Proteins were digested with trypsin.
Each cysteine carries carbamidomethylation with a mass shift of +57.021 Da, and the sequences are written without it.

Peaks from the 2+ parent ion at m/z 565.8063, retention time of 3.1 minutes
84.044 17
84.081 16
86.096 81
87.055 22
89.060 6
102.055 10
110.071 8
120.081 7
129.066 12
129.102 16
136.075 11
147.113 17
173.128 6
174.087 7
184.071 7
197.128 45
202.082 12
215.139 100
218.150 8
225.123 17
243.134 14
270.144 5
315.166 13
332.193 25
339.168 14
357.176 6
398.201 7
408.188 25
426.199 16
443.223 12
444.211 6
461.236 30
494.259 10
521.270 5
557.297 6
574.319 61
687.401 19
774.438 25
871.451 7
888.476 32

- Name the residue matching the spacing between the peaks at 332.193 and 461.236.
  The gap equals 129.043 and corresponds to glutamate (E), which has a residue mass of 129.043.

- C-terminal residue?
  K, lysine.

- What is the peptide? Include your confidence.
  1. EINSLLENAK | 99%

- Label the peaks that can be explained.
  {"a2": 215.139, "L/I immonium": 86.096, "y5": 574.319, "y8": 888.476, "y4": 461.236, "y3": 332.193, "y7": 774.438, "N immonium": 87.055, "y6": 687.401, "y1": 147.113, "E-H2O immonium": 84.044, "b2-H2O": 225.123, "K-NH3 immonium": 84.081, "y1-H2O": 129.102, "b4-H2O": 426.199, "b3-H2O": 339.168, "b2": 243.134, "y3-NH3": 315.166, "int. NS": 202.082, "y4-H2O": 443.223, "a1": 102.055, "y2": 218.150, "int. NS-H2O": 184.071, "int. NS-CO": 174.087, "y8-NH3": 871.451, "b5": 557.297, "b3": 357.176, "b4": 444.211}

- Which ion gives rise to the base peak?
  The ion observed at m/z 215.139 is a2. It represents the first 2 residues (EI), charge 1+, minus CO.